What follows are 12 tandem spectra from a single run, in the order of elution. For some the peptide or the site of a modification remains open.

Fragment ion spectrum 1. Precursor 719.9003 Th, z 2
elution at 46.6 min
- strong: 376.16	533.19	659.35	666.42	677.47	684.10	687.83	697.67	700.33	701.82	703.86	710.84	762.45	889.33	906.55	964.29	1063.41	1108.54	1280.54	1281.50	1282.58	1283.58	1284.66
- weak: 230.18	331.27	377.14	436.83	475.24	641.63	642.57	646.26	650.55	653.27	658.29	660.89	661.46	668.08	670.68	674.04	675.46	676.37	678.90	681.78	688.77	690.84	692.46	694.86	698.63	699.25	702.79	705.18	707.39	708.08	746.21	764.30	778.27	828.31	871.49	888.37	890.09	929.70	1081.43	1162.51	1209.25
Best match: [+229.1629]-TSDQTW[+15.9949]VK[+229.1629] [likely, 75%]
Fragment matches: {"y1": 376.16, "y2": 475.24, "y3": 677.47, "y5": 906.55, "y7": 1108.54, "b1": 331.27, "b3": 533.19, "b5": 762.45, "b6": 964.29, "b7": 1063.41, "y3-18": 659.35, "y5-18": 888.37, "y5-17": 889.33, "p-18^2+": 710.84, "y1 isotope": 377.14}

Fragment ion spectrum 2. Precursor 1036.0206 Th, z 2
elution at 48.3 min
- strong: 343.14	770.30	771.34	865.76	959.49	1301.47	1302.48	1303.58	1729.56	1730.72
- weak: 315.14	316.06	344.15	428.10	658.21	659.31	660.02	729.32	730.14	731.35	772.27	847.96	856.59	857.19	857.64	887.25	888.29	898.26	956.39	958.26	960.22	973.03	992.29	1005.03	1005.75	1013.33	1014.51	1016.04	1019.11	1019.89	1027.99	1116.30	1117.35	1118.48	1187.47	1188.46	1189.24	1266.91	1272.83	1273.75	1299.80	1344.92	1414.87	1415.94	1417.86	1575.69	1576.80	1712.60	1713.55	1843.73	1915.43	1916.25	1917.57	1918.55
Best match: [+229.1629]-LPGGTDNASAASAAGGSGPQR [likely, 80%]
Fragment matches: {"y7": 658.21, "y8": 729.32, "y10": 887.25, "y11": 958.26, "y13": 1116.30, "y14": 1187.47, "y15": 1301.47, "b1": 343.14, "b6": 770.30, "a1": 315.14, "a9": 1014.51, "y14 isotope": 1188.46}

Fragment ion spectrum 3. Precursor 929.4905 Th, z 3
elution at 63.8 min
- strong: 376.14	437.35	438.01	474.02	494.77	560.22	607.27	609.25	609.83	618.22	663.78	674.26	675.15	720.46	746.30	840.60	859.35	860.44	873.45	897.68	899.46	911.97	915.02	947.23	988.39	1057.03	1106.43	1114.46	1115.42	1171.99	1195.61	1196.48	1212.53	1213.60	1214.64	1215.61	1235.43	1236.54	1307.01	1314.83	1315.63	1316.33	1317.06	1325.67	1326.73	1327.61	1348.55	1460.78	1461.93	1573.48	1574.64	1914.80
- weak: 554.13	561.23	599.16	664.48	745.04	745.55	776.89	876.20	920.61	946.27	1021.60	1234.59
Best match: [+229.1629]-NTNDANSC[+57.0215]QIIIPQN[+0.9840]QVNRK[+229.1629] [likely, 75%] or [+229.1629]-NTNDANSC[+57.0215]QIIIPQNQVN[+0.9840]RK[+229.1629] [long shot, 10%]
Fragment matches, taking the likeliest candidate: {"y1": 376.14, "y4": 745.55, "y5": 873.45, "y5^2+": 437.35, "y6": 988.39, "y6^2+": 494.77, "y8": 1213.60, "y8^2+": 607.27, "y9": 1326.73, "y9^2+": 663.78, "y10^2+": 720.46, "y11^2+": 776.89, "y16^2+": 1057.03, "y17^2+": 1114.46, "y18^2+": 1171.99, "b6": 859.35, "b7": 946.27, "b8": 1106.43, "b9": 1234.59, "b11": 1460.78, "y8-18": 1195.61, "b4 or b10^2+": 674.26, "y15^2+ or b16^2+": 1021.60, "y8 isotope": 1214.64, "y9 isotope": 1327.61, "b11 isotope": 1461.93}

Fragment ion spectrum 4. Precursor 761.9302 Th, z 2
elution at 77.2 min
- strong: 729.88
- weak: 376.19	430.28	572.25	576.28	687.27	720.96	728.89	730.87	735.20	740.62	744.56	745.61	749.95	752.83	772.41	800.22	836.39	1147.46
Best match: [+229.1629]-AEAADLM[+15.9949]SLK[+229.1629] [very likely, 90%]
Error: -1.3 ppm | Organism: Mus musculus
Fragment matches: {"y1": 376.19, "y3": 576.28, "y5": 836.39, "b4": 572.25, "b5": 687.27, "b9": 1147.46, "a6": 772.41, "p-18^2+": 752.83}

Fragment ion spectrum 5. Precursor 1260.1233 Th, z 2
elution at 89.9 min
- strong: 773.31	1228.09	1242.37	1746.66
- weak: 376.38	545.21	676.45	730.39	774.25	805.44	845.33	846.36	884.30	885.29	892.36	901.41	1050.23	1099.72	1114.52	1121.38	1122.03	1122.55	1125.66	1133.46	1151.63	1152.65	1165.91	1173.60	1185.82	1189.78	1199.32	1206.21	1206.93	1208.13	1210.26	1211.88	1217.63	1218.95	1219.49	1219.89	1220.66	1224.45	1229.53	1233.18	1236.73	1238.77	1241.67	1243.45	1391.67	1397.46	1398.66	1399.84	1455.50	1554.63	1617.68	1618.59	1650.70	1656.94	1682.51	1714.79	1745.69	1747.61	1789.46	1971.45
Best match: [+229.1629]-ALMMESGTTM[+15.9949]VGYQPQGDK[+229.1629] with an M+1 precursor [near certain, 99%]
Organism: Mus musculus
Fragment matches: {"y1": 376.38, "y5": 773.31, "y6": 901.41, "y8": 1121.38, "y9": 1220.66, "b3": 545.21, "b5": 805.44, "b6": 892.36, "b9": 1151.63, "b13": 1617.68, "b14": 1745.69, "b9-18": 1133.46, "y5 isotope": 774.25}

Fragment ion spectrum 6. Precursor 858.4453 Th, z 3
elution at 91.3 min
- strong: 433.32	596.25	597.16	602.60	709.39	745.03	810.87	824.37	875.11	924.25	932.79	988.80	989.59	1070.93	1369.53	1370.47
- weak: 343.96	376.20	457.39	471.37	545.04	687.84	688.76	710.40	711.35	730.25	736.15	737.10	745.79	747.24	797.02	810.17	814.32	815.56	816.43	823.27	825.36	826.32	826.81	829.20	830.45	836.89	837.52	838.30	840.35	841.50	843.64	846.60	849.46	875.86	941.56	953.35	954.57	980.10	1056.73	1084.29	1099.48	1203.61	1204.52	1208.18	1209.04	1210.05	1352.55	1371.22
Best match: [+229.1629]-RISQQVFDGNNMEDIYGK[+229.1629] with an M+1 precursor [near certain, 98%]
Organism: Mus musculus
Fragment matches: {"y1": 376.20, "y2": 433.32, "y3": 596.25, "y4": 709.39, "y5": 824.37, "y6": 953.35, "y10": 1369.53, "b6": 941.56, "b8": 1203.61, "b8^2+": 602.60, "b10^2+": 687.84, "b11^2+": 745.03, "b12^2+": 810.87, "b13^2+": 875.11, "b14^2+": 932.79, "b15^2+": 988.80, "b16^2+": 1070.93, "y10-17": 1352.55, "y3 isotope": 597.16, "y4 isotope": 710.40, "y10 isotope": 1370.47}

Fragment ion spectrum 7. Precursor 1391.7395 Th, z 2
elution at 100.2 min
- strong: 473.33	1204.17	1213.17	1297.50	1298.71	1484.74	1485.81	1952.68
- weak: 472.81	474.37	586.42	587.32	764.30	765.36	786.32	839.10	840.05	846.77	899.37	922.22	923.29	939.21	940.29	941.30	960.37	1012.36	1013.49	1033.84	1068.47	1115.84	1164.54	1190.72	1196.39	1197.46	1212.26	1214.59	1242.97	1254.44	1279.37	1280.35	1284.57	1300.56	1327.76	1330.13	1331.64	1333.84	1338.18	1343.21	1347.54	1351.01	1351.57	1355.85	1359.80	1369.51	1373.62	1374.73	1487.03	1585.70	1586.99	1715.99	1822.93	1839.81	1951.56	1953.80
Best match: [+229.1629]-QPPPDSSEETPPTTQNFIIPK[+229.1629] with an M+1 precursor [toss-up, 45%] or [+229.1629]-QPPPDSSEETPPTTQ[+0.9840]NFIIPK[+229.1629] [toss-up, 45%] or [+229.1629]-QPPPDSSEETPPTTQN[+0.9840]FIIPK[+229.1629] [long shot, 5%]
Organism: Mus musculus
Fragment matches, taking the likeliest candidate: {"y2": 473.33, "y3": 586.42, "y11": 1484.74, "y12": 1585.70, "b5": 764.30, "b9": 1196.39, "b10": 1297.50, "b10-18": 1279.37, "b10-17": 1280.35, "y2 isotope": 474.37, "y3 isotope": 587.32, "b5 isotope": 765.36, "b9 isotope": 1197.46}

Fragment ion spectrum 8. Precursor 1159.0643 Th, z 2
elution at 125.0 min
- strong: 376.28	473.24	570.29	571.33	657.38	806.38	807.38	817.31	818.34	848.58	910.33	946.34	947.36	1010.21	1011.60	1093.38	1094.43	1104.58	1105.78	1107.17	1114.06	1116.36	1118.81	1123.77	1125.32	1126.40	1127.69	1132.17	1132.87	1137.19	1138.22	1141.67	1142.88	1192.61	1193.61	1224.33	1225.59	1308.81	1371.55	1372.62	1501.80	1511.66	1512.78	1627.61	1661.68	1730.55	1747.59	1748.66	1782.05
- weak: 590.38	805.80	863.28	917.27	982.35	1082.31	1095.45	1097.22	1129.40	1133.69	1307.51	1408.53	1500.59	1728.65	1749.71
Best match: [+229.1629]-SC[+57.0215]LTN[+0.9840]GFDVFEC[+57.0215]SPPK[+229.1629] [near certain, 98%]
Error: -1.4 ppm | Organism: Mus musculus
Fragment matches: {"y1": 376.28, "y2": 473.24, "y3": 570.29, "y4": 657.38, "y5": 817.31, "y6": 946.34, "y7": 1093.38, "y8": 1192.61, "y9": 1307.51, "y11": 1511.66, "b3": 590.38, "b5": 806.38, "b6": 863.28, "b7": 1010.21, "b8": 1125.32, "b9": 1224.33, "b10": 1371.55, "b11": 1500.59, "b13": 1747.59, "b13-17": 1730.55, "a7": 982.35, "y3 isotope": 571.33, "b5 isotope": 807.38, "y5 isotope": 818.34, "y6 isotope": 947.36}

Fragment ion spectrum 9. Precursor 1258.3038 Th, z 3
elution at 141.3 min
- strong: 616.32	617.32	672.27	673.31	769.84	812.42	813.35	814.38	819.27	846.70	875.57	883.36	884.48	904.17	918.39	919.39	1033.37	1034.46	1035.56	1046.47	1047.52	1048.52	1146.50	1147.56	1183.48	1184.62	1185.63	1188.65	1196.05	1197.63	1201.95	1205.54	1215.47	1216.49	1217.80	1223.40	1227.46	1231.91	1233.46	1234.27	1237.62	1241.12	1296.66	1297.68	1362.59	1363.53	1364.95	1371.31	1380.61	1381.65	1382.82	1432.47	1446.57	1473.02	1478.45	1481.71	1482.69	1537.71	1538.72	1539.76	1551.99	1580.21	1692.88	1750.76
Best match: [+229.1629]-QQADFVDLSFPTISSTGPN[+0.9840]GAIIHYAPVPETNR [likely, 80%] or [+229.1629]-QQADFVDLSFPTISSTGPNGAIIHYAPVPETN[+0.9840]R [long shot, 15%]
Organism: Mus musculus
Fragment matches, taking the likeliest candidate: {"y5": 616.32, "y7": 812.42, "y8": 883.36, "y9": 1046.47, "y10": 1183.48, "y11": 1296.66, "y14": 1537.71, "y16^2+": 875.57, "y17^2+": 904.17, "b4": 672.27, "b5": 819.27, "b6": 918.39, "b7": 1033.37, "b8": 1146.50, "b9": 1233.46, "b10": 1380.61, "b26^2+": 1481.71, "b9-18": 1215.47, "b10-18": 1362.59, "a9": 1205.54, "b4 isotope": 673.31, "y7 isotope": 813.35, "y8 isotope": 884.48, "b9 isotope": 1234.27}

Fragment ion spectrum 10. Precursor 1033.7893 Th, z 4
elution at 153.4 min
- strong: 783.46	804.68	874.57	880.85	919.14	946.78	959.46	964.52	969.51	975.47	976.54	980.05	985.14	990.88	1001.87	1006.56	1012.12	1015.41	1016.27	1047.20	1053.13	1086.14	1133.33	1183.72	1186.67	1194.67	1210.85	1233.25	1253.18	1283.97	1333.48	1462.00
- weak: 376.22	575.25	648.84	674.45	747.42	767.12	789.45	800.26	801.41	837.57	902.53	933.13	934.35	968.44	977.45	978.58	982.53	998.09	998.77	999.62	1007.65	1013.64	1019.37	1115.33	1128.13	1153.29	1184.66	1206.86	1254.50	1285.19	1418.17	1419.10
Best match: [+229.1629]-ELFQIDPHSGLVTVTGALDYEEGHVYELDVQAK[+229.1629] with an M+1 precursor [near certain, 99%]
Organism: Mus musculus
Fragment matches: {"y1": 376.22, "y3": 575.25, "y4": 674.45, "y5": 789.45, "y6": 902.53, "y8": 1194.67, "y18^2+": 1133.33, "y19^2+": 1183.72, "y20^2+": 1233.25, "y21^2+": 1283.97, "y22^2+": 1333.48, "y24^2+": 1418.17, "y25^2+": 1462.00, "y27^3+": 1053.13, "b4": 747.42, "b6": 975.47, "b9^2+": 648.84, "b17^2+": 998.09, "b25^3+": 980.05, "y7-18": 1013.64, "b6 isotope": 976.54}

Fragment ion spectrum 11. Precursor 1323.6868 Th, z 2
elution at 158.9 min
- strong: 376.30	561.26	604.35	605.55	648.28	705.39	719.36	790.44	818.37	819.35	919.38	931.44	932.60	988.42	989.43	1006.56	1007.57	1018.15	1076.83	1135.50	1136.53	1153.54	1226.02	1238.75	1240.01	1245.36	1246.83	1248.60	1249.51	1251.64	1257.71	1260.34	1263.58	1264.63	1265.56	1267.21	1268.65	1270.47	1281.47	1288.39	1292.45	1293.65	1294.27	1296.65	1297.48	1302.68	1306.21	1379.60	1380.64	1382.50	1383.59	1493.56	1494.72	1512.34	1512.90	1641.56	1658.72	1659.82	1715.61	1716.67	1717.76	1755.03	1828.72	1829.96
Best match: [+229.1629]-PAYSGLLGFEDNFSSLDLDK[+229.1629] [near certain, 99%]
Error: -1.5 ppm | Organism: Mus musculus
Fragment matches: {"y1": 376.30, "y3": 604.35, "y4": 719.36, "y6": 919.38, "y7": 1006.56, "y8": 1153.54, "y10": 1382.50, "y12": 1658.72, "y13": 1715.61, "y14": 1828.72, "b3": 561.26, "b4": 648.28, "b5": 705.39, "b6": 818.37, "b7": 931.44, "b8": 988.42, "b9": 1135.50, "b11": 1379.60, "b12": 1493.56, "y11-17": 1494.72, "a6": 790.44, "b6 isotope": 819.35, "b7 isotope": 932.60}

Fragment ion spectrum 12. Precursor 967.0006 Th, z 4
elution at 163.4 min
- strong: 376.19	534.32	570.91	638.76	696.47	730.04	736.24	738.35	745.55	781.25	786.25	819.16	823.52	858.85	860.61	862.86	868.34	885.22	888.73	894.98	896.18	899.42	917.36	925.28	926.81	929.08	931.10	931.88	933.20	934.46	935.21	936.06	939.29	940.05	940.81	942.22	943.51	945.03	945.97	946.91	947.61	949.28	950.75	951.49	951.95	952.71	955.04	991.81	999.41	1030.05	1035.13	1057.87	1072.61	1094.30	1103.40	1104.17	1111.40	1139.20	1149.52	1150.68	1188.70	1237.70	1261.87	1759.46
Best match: [+229.1629]-VEQAEFSELNLVAHADGTYAVDMQVLRN[+0.9840]GTK[+229.1629] [very likely, 90%] or [+229.1629]-VEQAEFSELNLVAHADGTYAVDMQ[+0.9840]VLRNGTK[+229.1629] [long shot, 5%]
Error: -0.9 ppm | Organism: Mus musculus
Fragment matches, taking the likeliest candidate: {"y1": 376.19, "y3": 534.32, "y9^2+": 638.76, "y10^2+": 696.47, "y12^2+": 781.25, "y15^2+": 942.22, "y16^2+": 999.41, "y17^2+": 1035.13, "y18^2+": 1103.40, "y19^2+": 1139.20, "y20^2+": 1188.70, "y22^3+": 868.34, "y24^3+": 949.28, "b5": 786.25, "b8": 1149.52, "b15^2+": 934.46, "b16^2+": 991.81, "b21^2+": 1237.70, "b28^3+": 1111.40, "b15-18^2+": 925.28}

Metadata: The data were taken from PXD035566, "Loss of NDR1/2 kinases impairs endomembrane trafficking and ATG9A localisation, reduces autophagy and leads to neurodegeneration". Taxon: Mus musculus. Sample details: strain: C57BL/6J background; material: hippocampus; time: postnatal day 20; extract: total proteome (phospho-enrichment flow-through), high-pH reversed-phase fraction; tmt mix: 5 control and 5 Ndr1/2 double knockout hippocampi; fraction: high-pH fraction 4. Proteins were subjected to digestion with trypsin. The instrument in this experiment was Orbitrap Eclipse; ions were fragmented by CID. Fragments were measured at unit resolution, so match them within 0.5 m/z.